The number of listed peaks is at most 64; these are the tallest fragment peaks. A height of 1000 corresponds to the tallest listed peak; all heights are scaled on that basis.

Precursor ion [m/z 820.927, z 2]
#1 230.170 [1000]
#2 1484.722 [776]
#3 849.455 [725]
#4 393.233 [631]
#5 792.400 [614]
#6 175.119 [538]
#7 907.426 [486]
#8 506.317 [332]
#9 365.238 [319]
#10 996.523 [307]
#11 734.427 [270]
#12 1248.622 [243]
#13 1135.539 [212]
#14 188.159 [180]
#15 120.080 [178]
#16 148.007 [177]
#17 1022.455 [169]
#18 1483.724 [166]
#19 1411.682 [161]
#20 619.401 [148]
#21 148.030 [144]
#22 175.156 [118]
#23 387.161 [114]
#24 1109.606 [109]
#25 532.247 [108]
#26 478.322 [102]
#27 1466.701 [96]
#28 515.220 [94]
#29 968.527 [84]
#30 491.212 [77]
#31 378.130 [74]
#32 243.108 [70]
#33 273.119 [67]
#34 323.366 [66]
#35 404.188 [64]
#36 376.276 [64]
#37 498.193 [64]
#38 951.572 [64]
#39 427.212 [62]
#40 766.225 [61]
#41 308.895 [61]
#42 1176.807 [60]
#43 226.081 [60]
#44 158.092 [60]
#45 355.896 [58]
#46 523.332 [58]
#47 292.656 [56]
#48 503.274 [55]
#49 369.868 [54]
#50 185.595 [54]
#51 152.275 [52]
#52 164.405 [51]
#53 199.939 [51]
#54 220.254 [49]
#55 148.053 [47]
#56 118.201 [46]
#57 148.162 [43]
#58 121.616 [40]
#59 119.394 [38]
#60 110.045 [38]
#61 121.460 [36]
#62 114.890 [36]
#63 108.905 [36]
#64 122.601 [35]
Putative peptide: [+229.1629]-YILDDFIQNDR (99%)
Formula: C71[13C]4H114N17[15N]O23
Monoisotopic mass: 1639.8409 Da
Backbone bonds with an ion: 9 of 10
Protein match: ATP-dependent RNA helicase A (Dhx9, O70133)
Termini: one end was not made by the enzyme
Order not fixed by the main ion series: N9-D10
Annotation: 120.08 is Imm-F | 158.09 is y1-NH3 | 175.12 is y1 | 230.17 is tag ion | 243.11 is internal QN | 273.12 is y2-NH3 | 365.24 is a1 | 378.13 is internal DDF | 387.16 is y3-NH3 | 393.23 is b1 | 404.19 is y3 | 478.32 is a2 | 491.21 is internal LDDF | 506.32 is b2 | 515.22 is y4-NH3 | 532.25 is y4 | 619.40 is b3 | 734.43 is b4 | 792.40 is y6 | 849.46 is b5 | 907.43 is y7 | 968.53 is a6 | 996.52 is b6 | 1022.46 is y8 | 1109.61 is b7 | 1135.54 is y9 | 1248.62 is y10

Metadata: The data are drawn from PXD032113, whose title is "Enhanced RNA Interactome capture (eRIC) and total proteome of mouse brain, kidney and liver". The sample was obtained from Mus musculus. Conditions of this sample: strain: C57BL/6J; genotype: wild type. Enzymatic digestion was performed using trypsin. Note that the instrument was Orbitrap Fusion Lumos.